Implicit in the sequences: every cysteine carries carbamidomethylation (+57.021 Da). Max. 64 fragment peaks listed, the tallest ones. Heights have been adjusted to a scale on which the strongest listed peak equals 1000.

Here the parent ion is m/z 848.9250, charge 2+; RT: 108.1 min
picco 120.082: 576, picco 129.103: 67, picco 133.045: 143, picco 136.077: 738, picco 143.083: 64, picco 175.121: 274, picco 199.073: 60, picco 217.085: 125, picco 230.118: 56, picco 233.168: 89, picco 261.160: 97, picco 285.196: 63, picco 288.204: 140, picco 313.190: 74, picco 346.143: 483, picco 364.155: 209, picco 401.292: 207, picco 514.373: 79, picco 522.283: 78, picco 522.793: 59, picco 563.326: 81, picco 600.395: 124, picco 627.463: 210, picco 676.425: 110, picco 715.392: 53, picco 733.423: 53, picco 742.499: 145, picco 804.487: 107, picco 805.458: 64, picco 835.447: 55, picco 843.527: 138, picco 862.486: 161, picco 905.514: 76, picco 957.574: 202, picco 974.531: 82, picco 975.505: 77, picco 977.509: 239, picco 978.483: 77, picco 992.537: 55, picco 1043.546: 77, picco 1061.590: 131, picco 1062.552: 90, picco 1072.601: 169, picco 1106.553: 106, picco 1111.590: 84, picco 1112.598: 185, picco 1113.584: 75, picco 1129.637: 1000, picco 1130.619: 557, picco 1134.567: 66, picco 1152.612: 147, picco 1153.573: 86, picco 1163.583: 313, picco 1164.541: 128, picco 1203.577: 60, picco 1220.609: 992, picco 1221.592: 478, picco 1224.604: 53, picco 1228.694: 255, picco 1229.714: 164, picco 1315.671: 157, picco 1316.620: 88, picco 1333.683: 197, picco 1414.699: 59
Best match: DTFLGGEDFDQALLR
Probability: 0.99
Next best: none found
Modifications: none
Molecular formula: C75H113N19O26
Theoretical neutral mass: 1695.8104 Da
Matched intensity: 39%
Bonds covered: 11 of 14
Protein: Stress-70 protein, mitochondrial (HSPA9, P38646)
Taxon: Homo sapiens
Cleavage: one end was not made by the enzyme
Fragment matches: 120.082 (immonium F) | 175.121 (y1) | 199.073 (b2-H2O) | 217.085 (b2) | 288.204 (y2) | 313.190 (int(QAL)) | 346.143 (b3-H2O) | 364.155 (b3) | 401.292 (y3) | 600.395 (y5) | 862.486 (y7) | 977.509 (y8) | 1106.553 (y9) | 1163.583 (y10) | 1203.577 (y11-NH3) | 1220.609 (y11) | 1315.671 (y12-H2O) | 1333.683 (y12)

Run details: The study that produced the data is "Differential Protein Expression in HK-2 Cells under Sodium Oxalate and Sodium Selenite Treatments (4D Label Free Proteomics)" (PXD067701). Derived from Homo sapiens. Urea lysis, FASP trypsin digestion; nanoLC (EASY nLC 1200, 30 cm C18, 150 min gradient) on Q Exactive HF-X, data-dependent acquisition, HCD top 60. Conditions of this sample: strain: HK-2; material: cells. The enzyme used for digestion was trypsin. Fragmentation was done with HCD.